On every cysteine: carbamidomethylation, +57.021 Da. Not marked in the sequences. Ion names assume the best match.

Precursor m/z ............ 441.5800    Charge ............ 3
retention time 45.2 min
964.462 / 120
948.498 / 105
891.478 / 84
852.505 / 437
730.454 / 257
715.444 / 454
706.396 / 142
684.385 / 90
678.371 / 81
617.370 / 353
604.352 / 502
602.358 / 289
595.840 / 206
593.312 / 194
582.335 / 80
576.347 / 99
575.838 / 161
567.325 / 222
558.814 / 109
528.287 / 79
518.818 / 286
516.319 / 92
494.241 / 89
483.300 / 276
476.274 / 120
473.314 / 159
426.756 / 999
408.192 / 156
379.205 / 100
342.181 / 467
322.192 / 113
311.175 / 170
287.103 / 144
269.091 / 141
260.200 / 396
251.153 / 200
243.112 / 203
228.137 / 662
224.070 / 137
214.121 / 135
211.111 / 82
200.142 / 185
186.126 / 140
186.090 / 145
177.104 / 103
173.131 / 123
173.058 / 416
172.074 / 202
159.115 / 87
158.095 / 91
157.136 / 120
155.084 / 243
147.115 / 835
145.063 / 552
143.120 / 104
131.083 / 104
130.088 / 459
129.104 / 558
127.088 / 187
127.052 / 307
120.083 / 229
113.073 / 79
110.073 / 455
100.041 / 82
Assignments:
y7^2 426.756
y1 147.115
y1-H2O 129.104
a2 145.063
y11^2 604.352
y1-NH3 130.088
H immonium 110.073
y6 715.444
y7 852.505
b2 173.058
y2 260.200
y5 602.358
y9^2 518.818
y8^2 483.300
y10-NH3^2 567.325
y11-NH3^2 595.840
int GNA 243.112
int GN 172.074
int IH 251.153
y10^2 575.838
y4 473.314
int NA 186.090
b3 287.103
b3-H2O 269.091
int NV-CO 186.126
int NV 214.121
b9 964.462
int AIH 322.192
int NA-CO 158.095
int HIEN 494.241
Suggested sequence: N[+0.9840]GNAIHIENVIK
ID confidence: 98%
Precursor error: +14.5 ppm
Share of listed intensity explained: 63%
Bonds covered: 11 of 11
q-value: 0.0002
Species: Carnobacterium maltaromaticum
Residues whose order the peaks leave open: none

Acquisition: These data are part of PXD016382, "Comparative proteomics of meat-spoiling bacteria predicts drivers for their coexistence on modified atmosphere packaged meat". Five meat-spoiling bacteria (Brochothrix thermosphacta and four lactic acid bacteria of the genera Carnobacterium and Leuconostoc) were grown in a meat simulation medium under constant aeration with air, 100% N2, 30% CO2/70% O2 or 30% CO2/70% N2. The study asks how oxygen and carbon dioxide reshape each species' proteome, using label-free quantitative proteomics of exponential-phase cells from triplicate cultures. Conditions of this sample: material: bacterial cells; medium: meat simulation medium; time: exponential growth phase. The proteins had been digested by trypsin. Fragment spectra were generated by HCD and measured on Q Exactive HF-X.